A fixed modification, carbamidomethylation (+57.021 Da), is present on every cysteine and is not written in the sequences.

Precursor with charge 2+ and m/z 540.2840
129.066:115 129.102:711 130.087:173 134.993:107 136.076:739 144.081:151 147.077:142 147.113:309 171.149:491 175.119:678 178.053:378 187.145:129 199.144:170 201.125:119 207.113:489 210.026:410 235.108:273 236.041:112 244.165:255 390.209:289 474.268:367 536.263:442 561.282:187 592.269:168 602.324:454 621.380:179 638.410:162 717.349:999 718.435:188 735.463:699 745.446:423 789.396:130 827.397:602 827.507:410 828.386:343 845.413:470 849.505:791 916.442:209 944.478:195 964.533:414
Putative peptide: DDNPPPIRR 99%
Calculated monoisotopic mass: 1078.5520 Da
Bonds covered: 5 of 8
Species: Saccharomyces cerevisiae
Measured neutral mass: 1078.553 Da
Order not shown by the fragments: P5-R8
Annotated peaks: y1 = 175.119, y5-NH3 = 621.380, y5 = 638.410, y6-NH3 = 718.435, y6 = 735.463, y7 = 849.505, y8 = 964.533

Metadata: Species in the dataset: Chlamydomonas reinhardtii and Saccharomyces cerevisiae. Sample details: material: cell lysate; medium: full medium with 2% glucose; extract: GFP-Trap co-immunoprecipitation, on-bead tryptic digest. Protease: trypsin. Instrument = Q Exactive HF. Peaks come from MaxQuant's processed lists, in which most multiply charged fragments are given as 1+.